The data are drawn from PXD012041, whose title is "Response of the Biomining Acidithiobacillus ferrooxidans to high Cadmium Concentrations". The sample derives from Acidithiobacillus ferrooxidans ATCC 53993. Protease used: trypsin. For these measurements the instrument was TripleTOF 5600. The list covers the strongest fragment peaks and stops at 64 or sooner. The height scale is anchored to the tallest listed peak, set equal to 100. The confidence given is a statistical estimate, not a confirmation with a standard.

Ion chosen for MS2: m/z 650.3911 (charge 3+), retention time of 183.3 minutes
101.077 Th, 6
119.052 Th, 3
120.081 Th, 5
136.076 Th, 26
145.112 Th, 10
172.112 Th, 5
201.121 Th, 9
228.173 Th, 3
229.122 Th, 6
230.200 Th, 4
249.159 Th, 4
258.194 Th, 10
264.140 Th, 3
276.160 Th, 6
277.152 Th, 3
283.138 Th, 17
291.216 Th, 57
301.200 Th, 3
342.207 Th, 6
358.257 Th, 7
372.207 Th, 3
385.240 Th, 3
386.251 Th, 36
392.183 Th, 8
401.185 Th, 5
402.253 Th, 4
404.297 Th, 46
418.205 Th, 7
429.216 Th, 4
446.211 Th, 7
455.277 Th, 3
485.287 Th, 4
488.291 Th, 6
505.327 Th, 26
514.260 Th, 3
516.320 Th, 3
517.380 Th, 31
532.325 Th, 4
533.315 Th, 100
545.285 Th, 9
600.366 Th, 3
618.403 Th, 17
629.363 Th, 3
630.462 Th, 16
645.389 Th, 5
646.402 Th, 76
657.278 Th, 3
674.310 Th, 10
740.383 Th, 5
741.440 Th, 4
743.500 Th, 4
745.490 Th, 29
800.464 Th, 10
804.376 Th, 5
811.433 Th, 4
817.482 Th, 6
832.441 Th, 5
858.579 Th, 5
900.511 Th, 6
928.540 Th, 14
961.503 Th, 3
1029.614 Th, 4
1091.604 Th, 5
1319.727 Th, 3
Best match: (+144.10)-LQFLPGQYIDILLK(+144.10) (prob. 99%)
Mods: an iTRAQ 4-plex tag on the N-terminus and an iTRAQ 4-plex tag on K14; Theoretical neutral mass: 1948.1641 Da; Precursor mass error: -6.5 ppm; Explained intensity: 75%; Backbone bonds with an ion: 12 of 13; Order taken from the database: P5-G6
Ion assignments:
- y1, 291.216
- y2, 404.297
- y3, 517.380
- y4, 630.462
- y5, 745.490
- y6, 858.579
- b1, 258.194
- b2, 386.251
- b3, 533.315
- b4, 646.402
- b6, 800.464
- b7, 928.540
- b8, 1091.604
- b10, 1319.727
- a1, 230.200
- a2, 358.257
- a3, 505.327
- a4, 618.403
- internal-YI-CO, 249.159
- internal-YI, 277.152
- internal-PGQ, 283.138
- internal-YID, 392.183
- internal-PGQYID, 674.310
- imm F, 120.081
- imm Y, 136.076